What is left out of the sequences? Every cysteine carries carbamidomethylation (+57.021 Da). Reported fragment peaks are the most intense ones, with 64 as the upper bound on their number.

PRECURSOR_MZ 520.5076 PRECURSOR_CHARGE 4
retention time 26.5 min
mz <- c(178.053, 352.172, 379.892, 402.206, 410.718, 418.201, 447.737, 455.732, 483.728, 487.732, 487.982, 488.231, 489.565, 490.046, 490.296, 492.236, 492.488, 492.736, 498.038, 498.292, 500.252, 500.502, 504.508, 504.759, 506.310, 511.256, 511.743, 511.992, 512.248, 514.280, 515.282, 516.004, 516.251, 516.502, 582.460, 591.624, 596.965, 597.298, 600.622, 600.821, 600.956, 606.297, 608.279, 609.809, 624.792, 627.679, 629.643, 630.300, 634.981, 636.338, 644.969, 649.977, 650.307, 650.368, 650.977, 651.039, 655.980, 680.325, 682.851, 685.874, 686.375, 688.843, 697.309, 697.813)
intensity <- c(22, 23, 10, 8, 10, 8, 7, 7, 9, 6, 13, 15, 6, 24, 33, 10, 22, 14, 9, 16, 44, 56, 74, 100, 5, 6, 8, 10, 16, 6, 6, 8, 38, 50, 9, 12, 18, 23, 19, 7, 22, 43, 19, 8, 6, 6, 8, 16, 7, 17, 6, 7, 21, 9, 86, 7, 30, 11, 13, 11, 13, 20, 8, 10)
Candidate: KKERYDEIANEM(ox)RHML
Confidence in the match: tentative
Also possible: KKERYDEIANEMRHM(ox)L - doubtful
Assignments for the leading candidate: 352.172 = y5 2+; 402.206 = b6-NH3 2+; 410.718 = b6 2+; 504.508 = prec-CH4SO 4+; 504.759 = prec-CH4SO 4+ M+1; 516.004 = prec-H2O 4+; 516.251 = prec-NH3 4+; 516.502 = prec-NH3 4+ M+1; 606.297 = b14 3+; 608.279 = y14 3+; 630.300 = y10 2+; 649.977 = b15 3+; 650.977 = y15 3+; 680.325 = b11-NH3 2+; 688.843 = b11 2+

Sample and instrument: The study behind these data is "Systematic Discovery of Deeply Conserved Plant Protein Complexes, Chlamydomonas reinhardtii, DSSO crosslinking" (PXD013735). Sample source (organism): Chlamydomonas reinhardtii. Sample details: run type: fraction series; strain: UTEX 90; material: whole-cell native extract; treatment: DSSO crosslinking (0.5 mM, 1 hour); extract: size exclusion chromatography fraction of native extract; fraction: SEC fraction 15. The proteins underwent chymotrypsin digestion. MS/MS on Orbitrap Fusion Lumos, fragmentation by CID.